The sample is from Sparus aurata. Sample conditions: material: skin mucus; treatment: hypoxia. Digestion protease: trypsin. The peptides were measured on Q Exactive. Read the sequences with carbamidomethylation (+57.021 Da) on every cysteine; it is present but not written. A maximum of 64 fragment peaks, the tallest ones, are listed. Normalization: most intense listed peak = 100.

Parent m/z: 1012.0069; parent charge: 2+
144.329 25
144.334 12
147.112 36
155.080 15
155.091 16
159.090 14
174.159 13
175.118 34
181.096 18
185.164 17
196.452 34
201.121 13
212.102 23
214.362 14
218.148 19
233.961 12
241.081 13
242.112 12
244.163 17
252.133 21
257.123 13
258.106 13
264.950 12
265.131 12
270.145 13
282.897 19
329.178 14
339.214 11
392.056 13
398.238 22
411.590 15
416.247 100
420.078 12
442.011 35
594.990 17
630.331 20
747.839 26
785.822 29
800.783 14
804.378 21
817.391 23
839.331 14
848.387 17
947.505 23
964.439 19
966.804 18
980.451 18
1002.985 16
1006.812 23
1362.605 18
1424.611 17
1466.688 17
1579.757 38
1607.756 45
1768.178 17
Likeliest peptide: RYPNVFGIGDCTNLPTAK (probable, 90%)
Molecular formula: C89H139N25O27S; Calculated monoisotopic mass: 2021.9993 Da; Precursor mass error: -0.0 ppm; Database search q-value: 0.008; Source protein: Sulfide:quinone oxidoreductase, mitochondrial (SQOR, A0A671WFM4); Protein positions: 385-402; Species: Sparus aurata; Residues the ladder does not order: R1-V5, F6-I8, G9-N13, P15-T16
Ions assigned: 147.11 = y1, 201.12 = y2-NH3, 218.15 = y2, 252.13 = int. PTA-H2O, 270.15 = int. PTA, 329.18 = int. TNL, 398.24 = y4-H2O, 416.25 = y4, 630.33 = b5, 747.84 = b13++, 804.38 = b14++, 817.39 = b7-NH3, 947.51 = b8, 1002.99 = prec-H2O++, 1362.61 = b12-H2O, 1579.76 = a14, 1607.76 = b14